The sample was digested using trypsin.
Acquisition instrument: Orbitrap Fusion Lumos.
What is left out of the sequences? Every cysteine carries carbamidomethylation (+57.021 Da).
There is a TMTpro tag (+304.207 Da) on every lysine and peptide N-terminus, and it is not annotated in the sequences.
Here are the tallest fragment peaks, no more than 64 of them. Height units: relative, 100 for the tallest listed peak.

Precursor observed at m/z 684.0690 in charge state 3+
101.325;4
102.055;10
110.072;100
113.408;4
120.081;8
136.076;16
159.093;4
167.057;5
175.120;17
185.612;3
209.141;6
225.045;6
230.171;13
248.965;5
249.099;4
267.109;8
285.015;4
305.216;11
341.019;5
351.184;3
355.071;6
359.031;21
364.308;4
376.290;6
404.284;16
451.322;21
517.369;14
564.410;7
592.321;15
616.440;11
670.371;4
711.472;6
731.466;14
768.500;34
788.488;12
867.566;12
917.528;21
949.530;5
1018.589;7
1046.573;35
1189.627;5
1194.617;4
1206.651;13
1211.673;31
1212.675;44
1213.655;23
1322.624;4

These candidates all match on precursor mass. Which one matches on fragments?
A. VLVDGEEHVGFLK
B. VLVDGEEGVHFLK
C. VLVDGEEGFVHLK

VLVDGEEHVGFLK, choice A.

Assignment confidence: 0.99
What each peak is: 102.055: imm(E), 110.072: imm(H), 120.081: imm(F), 249.099: int(EH-H2O), 267.109: int(EH), 305.216: cleaved tag, 376.290: a1, 404.284: b1, 451.322: y1, 517.369: b2, 564.410: y2, 592.321: b8++, 616.440: b3, 670.371: b10++, 711.472: y3, 731.466: b4, 768.500: y4, 788.488: b5, 867.566: y5, 917.528: b6, 1046.573: b7